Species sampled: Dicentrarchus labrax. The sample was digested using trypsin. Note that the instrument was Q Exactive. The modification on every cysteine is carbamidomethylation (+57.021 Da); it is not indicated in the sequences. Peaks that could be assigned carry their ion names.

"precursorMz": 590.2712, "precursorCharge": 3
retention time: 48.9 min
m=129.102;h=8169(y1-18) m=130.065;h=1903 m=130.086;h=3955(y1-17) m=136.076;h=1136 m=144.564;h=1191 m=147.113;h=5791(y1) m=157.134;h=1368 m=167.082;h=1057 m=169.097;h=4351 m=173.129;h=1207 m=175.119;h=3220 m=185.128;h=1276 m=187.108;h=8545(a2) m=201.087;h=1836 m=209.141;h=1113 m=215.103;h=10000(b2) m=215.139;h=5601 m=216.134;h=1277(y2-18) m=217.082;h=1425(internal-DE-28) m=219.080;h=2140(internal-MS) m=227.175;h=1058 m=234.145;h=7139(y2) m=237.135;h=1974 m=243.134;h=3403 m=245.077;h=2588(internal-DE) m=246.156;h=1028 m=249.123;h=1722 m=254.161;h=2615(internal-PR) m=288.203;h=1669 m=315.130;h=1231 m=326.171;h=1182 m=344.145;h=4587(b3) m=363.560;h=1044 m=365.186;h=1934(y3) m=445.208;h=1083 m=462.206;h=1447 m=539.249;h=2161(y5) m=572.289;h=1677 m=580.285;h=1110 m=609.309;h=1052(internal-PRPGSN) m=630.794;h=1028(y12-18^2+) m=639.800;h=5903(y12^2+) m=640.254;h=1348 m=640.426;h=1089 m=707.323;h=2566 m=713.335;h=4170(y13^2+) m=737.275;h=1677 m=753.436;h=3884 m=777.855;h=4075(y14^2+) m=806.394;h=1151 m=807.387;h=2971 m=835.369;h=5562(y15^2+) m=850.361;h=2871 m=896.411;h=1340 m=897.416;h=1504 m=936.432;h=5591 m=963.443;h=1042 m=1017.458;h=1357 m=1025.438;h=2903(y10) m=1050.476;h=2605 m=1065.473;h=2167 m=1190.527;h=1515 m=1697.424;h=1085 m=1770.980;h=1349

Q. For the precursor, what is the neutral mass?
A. The m/z less the proton mass (1.00728), all multiplied by 3, is 1767.792 Da.

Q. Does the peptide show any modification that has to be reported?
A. No.

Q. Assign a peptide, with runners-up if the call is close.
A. VDEFPRPGSNMSSMSK
Posterior probability: 0.99